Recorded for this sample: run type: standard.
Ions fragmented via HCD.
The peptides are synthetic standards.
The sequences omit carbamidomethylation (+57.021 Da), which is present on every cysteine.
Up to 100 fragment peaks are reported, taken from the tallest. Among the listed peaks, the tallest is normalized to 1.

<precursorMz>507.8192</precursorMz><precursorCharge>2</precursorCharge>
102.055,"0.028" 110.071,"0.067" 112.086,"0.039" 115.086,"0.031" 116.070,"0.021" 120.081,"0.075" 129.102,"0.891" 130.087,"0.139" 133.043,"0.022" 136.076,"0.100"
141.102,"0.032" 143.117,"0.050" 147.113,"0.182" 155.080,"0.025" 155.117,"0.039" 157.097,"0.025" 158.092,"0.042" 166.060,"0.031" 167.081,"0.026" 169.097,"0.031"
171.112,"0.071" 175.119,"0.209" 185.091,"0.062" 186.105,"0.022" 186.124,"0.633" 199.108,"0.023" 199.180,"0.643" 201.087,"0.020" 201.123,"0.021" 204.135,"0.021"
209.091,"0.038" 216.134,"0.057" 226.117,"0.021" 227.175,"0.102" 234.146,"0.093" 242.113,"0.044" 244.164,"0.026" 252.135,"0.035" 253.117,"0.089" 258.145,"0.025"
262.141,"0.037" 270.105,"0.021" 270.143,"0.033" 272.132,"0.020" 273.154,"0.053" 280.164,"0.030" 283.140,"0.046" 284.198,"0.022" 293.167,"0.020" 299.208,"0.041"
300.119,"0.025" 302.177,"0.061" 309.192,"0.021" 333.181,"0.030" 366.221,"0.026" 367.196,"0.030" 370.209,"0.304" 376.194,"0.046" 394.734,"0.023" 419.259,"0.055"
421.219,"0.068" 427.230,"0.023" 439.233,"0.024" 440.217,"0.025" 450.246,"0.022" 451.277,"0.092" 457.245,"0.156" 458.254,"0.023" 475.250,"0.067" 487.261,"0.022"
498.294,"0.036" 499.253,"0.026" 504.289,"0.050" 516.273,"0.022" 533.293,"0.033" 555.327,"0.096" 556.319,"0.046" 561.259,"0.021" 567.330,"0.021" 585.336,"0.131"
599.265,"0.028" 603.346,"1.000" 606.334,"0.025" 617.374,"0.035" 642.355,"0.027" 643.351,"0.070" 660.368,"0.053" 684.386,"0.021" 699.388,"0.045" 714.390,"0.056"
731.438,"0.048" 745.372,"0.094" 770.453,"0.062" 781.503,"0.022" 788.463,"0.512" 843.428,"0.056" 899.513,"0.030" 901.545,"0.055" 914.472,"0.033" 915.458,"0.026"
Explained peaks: {"147.11": "y1 +K", "234.15": "y2 +S", "419.26": "y4 +GK", "603.35": "y6 +PS", "302.18": "y6 2+", "731.44": "y7 +K", "366.22": "y7 2+", "788.46": "y8 +G", "394.73": "y8 2+", "901.55": "y9 +I", "451.28": "y9 2+", "227.18": "b2 +LI", "284.20": "b3 +G", "781.50": "b8", "129.10": "y1-H2O", "130.09": "y1-NH3", "216.13": "y2-H2O", "585.34": "y6-H2O", "293.17": "y6-H2O 2+", "770.45": "y8-H2O", "199.18": "a2", "242.11": "internal PSG", "273.15": "internal SGK", "299.21": "internal IGK", "370.21": "internal GKPS"}
Possible identities: {"LIGKPSGKSK": "confident"}
PTMs: none
Theoretical neutral mass: 1013.6233 Da
Mass error: +0.5 ppm
Intensity explained: 56%
Measured neutral mass: 1013.624 Da
Order not fixed by the main ion series: P5-S6, G7-K8